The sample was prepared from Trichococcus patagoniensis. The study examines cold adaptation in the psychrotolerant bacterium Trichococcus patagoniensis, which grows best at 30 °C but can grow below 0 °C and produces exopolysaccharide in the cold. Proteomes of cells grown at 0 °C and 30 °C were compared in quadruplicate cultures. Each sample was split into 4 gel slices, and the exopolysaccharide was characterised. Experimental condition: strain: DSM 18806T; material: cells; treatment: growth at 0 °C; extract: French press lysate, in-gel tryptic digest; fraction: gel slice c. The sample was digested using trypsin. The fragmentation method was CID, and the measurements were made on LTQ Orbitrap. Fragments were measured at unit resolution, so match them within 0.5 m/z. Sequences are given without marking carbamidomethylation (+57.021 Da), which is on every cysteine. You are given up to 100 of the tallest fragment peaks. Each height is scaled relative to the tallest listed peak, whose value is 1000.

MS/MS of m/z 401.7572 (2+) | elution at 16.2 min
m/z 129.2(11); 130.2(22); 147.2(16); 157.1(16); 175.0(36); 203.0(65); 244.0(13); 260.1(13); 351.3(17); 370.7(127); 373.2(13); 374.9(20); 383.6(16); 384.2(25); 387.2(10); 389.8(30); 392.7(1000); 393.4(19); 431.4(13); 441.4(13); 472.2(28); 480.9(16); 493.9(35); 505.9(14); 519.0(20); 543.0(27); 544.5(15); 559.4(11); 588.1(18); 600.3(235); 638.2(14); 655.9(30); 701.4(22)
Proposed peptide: TTQVILK
Assignment confidence: near certain
Alternative assignments: none
Mods: none | Elemental formula: C36H67N9O11 | Cleavages seen: 3 of 6 | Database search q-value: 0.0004 | Source protein: Large ribosomal subunit protein bL25 (rplY, A0A2T5IE17) | Neutral mass: 801.500 Da
Marked peaks:
ion	m/z
a2+	175.0
b2+	203.0
precursor-H2O++	392.7
y4+	472.2
y5+	600.3
y6+	701.4